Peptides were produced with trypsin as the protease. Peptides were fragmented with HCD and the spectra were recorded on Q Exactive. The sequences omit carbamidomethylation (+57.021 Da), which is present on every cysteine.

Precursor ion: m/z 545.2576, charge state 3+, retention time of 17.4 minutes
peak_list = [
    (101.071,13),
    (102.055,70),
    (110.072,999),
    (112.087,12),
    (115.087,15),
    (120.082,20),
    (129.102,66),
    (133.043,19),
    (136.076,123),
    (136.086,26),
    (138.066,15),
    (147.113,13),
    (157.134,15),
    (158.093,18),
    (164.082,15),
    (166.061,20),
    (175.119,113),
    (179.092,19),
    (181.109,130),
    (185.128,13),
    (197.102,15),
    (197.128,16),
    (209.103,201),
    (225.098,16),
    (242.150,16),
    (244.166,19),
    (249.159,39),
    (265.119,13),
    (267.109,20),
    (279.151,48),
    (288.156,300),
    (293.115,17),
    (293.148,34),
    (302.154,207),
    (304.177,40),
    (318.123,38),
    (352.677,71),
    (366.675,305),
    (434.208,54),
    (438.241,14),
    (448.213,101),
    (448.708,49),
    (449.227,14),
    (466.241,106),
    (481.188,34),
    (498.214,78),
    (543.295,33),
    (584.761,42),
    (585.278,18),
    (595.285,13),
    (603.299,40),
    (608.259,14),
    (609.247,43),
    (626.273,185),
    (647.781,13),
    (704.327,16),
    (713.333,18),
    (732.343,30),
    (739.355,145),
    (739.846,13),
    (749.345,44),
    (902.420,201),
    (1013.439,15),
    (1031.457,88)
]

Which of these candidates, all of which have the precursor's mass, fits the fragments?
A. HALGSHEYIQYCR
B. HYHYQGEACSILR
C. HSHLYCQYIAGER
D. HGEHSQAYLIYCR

A, peptide HALGSHEYIQYCR.

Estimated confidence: 0.99
Annotated peaks: Imm-H (110.072); b7²⁺ (366.675); b6²⁺ (302.154); b2 (209.103); y6 (902.420); y4 (626.273); y5 (739.355); a2 (181.109); Imm-Y (136.076); y1 (175.119); b5 (466.241); y7 (1031.457); y3 (498.214); Imm-E (102.055); y4-NH3 (609.247); y8²⁺ (584.761); b3-H2O (304.177); b6 (603.299); y2-NH3 (318.123); y3-NH3 (481.188); b6-H2O²⁺ (293.148); b7 (732.343); int. HE (267.109); Imm-C(cam) (133.043); y1-NH3 (158.093); y11²⁺ (713.333); int. EY (293.115); int. IQ (242.150); y11-H2O²⁺ (704.327); int. SH (225.098); int. AL-CO (157.134); int. SH-CO (197.102); y4-H2O (608.259); y10-H2O²⁺ (647.781); Imm-Q (101.071); y12-H2O²⁺ (739.846); int. AL (185.128); int. EY-CO (265.119); Imm-R-NH3 (112.087)